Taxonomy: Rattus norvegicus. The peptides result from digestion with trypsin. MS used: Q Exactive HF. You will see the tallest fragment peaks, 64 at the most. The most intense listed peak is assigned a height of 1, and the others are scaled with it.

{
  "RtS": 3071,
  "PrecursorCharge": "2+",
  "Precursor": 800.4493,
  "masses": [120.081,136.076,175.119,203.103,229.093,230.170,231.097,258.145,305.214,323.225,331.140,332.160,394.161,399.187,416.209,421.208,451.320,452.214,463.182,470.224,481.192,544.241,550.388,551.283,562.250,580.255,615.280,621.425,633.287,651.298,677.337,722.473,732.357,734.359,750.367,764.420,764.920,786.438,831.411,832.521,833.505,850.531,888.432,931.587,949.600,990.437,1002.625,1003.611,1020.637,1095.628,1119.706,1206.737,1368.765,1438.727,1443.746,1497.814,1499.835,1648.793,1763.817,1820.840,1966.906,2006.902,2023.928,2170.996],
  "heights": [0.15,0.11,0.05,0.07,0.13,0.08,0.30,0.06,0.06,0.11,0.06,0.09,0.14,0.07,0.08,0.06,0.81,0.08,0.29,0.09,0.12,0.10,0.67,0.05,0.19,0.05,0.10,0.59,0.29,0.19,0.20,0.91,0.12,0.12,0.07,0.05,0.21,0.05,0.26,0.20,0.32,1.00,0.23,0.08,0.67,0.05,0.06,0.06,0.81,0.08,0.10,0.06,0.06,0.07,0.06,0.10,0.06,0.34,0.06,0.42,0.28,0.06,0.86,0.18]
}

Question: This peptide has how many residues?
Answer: Residue count: 12.

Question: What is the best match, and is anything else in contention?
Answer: TEYSVAVQTAVK(tmtpro)
Est. probability: 0.99

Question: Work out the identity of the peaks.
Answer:
y(1)	451.320
y(2)	550.388
y(3)	621.425
y(4)	722.473
y(5)	850.531
y(6)	949.600
y(7)	1020.637
y(8)	1119.706
y(9)	1206.737
b(2)	231.097
b(3)	394.161
b(4)	481.192
b(5)	580.255
b(6)	651.298
b(7)	750.367
y(5)-H2O	832.521
y(5)-NH3	833.505
y(6)-H2O	931.587
y(7)-H2O	1002.625
y(7)-NH3	1003.611
b(4)-H2O	463.182
b(5)-H2O	562.250
b(6)-H2O	633.287
b(7)-H2O	732.357
a(2)	203.103
internal-SVA	258.145
internal-YSVA	421.208
imm Y	136.076
intact tag	305.214

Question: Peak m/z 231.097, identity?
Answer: m/z 231.097 = b(2); the first 2 residues (TE), charge 1+.

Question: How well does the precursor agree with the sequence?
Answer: Taking 800.4493 as the calculated m/z, the error equals 0.0 ppm.